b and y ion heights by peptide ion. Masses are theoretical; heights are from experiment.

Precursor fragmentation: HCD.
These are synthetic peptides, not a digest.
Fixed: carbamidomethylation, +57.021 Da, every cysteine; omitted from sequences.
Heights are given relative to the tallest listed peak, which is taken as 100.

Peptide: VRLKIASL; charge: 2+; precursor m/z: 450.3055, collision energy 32
132.102;54.0[y1]  219.134;100.0[y2]  256.177;13.0[b2]  290.171;9.0[y3]  305.724;10.0[b5 2+]  341.242;34.0[b6 2+]
369.261;7.0[b3]  384.758;34.0[b7 2+]  497.356;71.0[b4]  531.350;3.0[y5]  610.440;54.0[b5]  644.434;4.0[y6]
681.477;81.0[b6]  768.509;15.0[b7]

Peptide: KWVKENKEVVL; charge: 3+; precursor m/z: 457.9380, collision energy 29
132.102;100.0[y1]  231.170;20.0[y2]  315.182;4.0[b2]  336.197;2.0[b5 2+]  414.250;20.0[b3]  457.266;13.0[b7 2+]
479.782;3.0[y8 2+]  521.788;24.0[b8 2+]  529.316;4.0[y9 2+]  542.345;4.0[b4]  571.322;82.0[b9 2+]  620.856;58.0[b10 2+]
622.356;17.0[y10 2+]  671.388;5.0[b5]  701.419;1.0[y6]  785.430;3.0[b6]  913.525;2.0[b7]  958.557;2.0[y8]
1042.568;1.0[b8]  1141.636;1.0[b9]

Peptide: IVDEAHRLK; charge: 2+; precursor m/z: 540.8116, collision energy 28
147.113;8.0[y1]  213.160;26.0[b2]  260.197;7.0[y2]  328.187;14.0[b3]  377.222;10.0[y6 2+]  411.217;5.0[b7 2+]
416.298;9.0[y3]  434.735;58.0[y7 2+]  457.229;7.0[b4]  467.759;6.0[b8 2+]  484.270;51.0[y8 2+]  553.357;20.0[y4]
624.394;19.0[y5]  665.325;3.0[b6]  753.437;18.0[y6]  821.426;8.0[b7]  868.464;100.0[y7]  934.510;5.0[b8]
967.532;13.0[y8]

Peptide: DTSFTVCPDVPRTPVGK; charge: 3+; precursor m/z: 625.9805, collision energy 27
147.113;3.0[y1]  204.134;8.0[y2]  217.082;25.0[b2]  304.114;8.0[b3]  377.732;2.0[y7 2+]  400.255;2.0[y4]
427.266;12.0[y8 2+]  451.182;2.0[b4]  484.780;2.0[y9 2+]  533.306;42.0[y10 2+]  552.230;5.0[b5]  613.322;100.0[y11 2+]
662.856;39.0[y12 2+]  713.380;81.0[y13 2+]  754.457;26.0[y7]  786.914;31.0[y14 2+]  830.430;35.0[y15 2+]  853.525;9.0[y8]
968.552;2.0[y9]  1065.605;36.0[y10]  1225.636;7.0[y11]

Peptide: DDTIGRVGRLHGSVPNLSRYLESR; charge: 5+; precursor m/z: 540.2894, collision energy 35
175.119;37.7[y1]  231.061;47.2[b2]  262.151;92.4[y2]  332.109;11.3[b3]  391.194;9.4[y3]  407.555;5.7[b11 3+]
412.225;100.0[y6 2+]  426.562;9.4[b12 3+]  455.573;17.0[b13 3+]  455.741;30.2[y7 2+]  504.278;5.7[y4]  512.283;47.2[y8 2+]
538.950;1.9[y14 3+]  569.304;81.2[y9 2+]  610.828;9.4[b11 2+]  639.339;13.2[b12 2+]  647.685;1.9[y17 3+]  667.341;9.4[y5]
680.708;3.8[y18 3+]  682.855;43.4[b13 2+]  710.881;3.8[y12 2+]  732.389;18.9[b14 2+]  739.392;5.7[y13 2+]  837.937;3.8[b16 2+]

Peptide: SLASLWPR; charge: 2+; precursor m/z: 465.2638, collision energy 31
175.119;5.0[y1]  201.123;40.0[b2]  272.172;15.0[y2]  286.171;1.0[y4 2+]  359.193;2.0[b4]  458.251;20.0[y3]
571.335;13.0[y4]  658.367;41.0[y5]  729.404;100.0[y6]